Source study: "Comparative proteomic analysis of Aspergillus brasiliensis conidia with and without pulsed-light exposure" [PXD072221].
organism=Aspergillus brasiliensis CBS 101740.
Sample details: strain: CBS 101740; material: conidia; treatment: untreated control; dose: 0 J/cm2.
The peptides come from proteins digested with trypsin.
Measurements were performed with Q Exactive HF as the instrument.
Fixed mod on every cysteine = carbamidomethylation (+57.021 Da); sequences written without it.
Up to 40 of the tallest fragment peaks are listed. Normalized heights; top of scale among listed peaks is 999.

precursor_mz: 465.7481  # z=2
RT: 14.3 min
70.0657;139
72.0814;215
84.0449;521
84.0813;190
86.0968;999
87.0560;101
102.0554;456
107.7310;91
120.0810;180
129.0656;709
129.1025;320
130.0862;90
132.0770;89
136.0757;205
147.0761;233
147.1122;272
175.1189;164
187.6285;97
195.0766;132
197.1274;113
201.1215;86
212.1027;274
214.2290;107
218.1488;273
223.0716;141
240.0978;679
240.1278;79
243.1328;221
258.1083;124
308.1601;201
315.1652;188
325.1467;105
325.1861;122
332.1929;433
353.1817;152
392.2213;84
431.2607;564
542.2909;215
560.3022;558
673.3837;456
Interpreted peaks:
| m/z | ion |
|---|---|
| 72.0814 | imm V |
| 84.0449 | imm E-H2O |
| 84.0813 | imm K-NH3 |
| 86.0968 | imm L/I |
| 87.0560 | imm N |
| 102.0554 | a1 |
| 129.1025 | y1-H2O |
| 130.0862 | y1-NH3 |
| 147.1122 | y1 |
| 201.1215 | y2-NH3 |
| 218.1488 | y2 |
| 240.0978 | b2-H2O |
| 243.1328 | int. LE |
| 258.1083 | b2 |
| 315.1652 | y3-NH3 |
| 332.1929 | y3 |
| 353.1817 | b3-H2O |
| 392.2213 | y7-H2O²⁺ |
| 431.2607 | y4 |
| 542.2909 | y5-H2O |
| 560.3022 | y5 |
| 673.3837 | y6 |
Peptide call: EQLEVNAK (99%)
Calculated mass: 929.4818 Da
Bond coverage: 6 of 7
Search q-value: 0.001
Protein: 5-methyltetrahydropteroyltriglutamate--homocysteine S-methyltransferase (ASPBRDRAFT_31046, A0A1L9UI03)
Protein's organism: Aspergillus brasiliensis
Measured neutral mass: 929.482 Da